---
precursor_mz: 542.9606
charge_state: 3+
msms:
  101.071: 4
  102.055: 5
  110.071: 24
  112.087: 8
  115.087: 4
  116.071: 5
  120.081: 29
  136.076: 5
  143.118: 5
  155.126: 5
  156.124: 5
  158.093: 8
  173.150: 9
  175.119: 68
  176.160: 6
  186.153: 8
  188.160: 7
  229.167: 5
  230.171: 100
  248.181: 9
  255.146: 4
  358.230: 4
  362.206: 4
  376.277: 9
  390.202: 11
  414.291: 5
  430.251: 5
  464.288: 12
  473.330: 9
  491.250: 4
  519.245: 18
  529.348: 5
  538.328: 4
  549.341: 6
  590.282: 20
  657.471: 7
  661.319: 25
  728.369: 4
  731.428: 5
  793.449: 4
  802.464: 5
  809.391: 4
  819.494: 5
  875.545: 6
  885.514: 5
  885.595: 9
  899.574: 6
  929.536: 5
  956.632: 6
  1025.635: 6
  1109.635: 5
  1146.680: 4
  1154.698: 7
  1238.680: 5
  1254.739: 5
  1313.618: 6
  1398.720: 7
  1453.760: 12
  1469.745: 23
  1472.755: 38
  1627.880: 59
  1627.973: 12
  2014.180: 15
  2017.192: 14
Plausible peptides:
  [+229.1629]-C[+57.0215]EAAFATK[+229.1629]DR	0.99
Calculated mass: 1625.8601 Da
Precursor mass error: -0.1 ppm
Share of listed intensity explained: 42%
Bond coverage: 6 of 9
Precursor neutral mass: 1625.860 Da
Residues whose order the peaks leave open: A6-D9
Peaks accounted for:
175.119 y1
819.494 y5
390.202 b1
519.245 b2
590.282 b3
661.319 b4
158.093 y1-NH3
731.428 y4-NH3
802.464 y5-NH3
362.206 a1
491.250 a2
102.055 imm E
112.087 imm R-NH3
120.081 imm F
230.171 intact tag

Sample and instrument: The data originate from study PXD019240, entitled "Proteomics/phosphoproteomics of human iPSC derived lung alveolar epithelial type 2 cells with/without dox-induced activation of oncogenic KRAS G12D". Species sampled: Homo sapiens. Conditions of this sample: strain: iPSC line with NKX2-1 GFP and SFTPC tdTomato reporters; material: iPSC-derived alveolar epithelial type 2 cells; genotype: doxycycline-inducible KRAS G12D in AAVS1; extract: whole proteome; tmt mix: doxycycline vs vehicle. Cleaved with trypsin. These spectra were measured on Q Exactive HF-X. Fragment m/z values are singly charged equivalents where a charge could be assigned, and as recorded otherwise.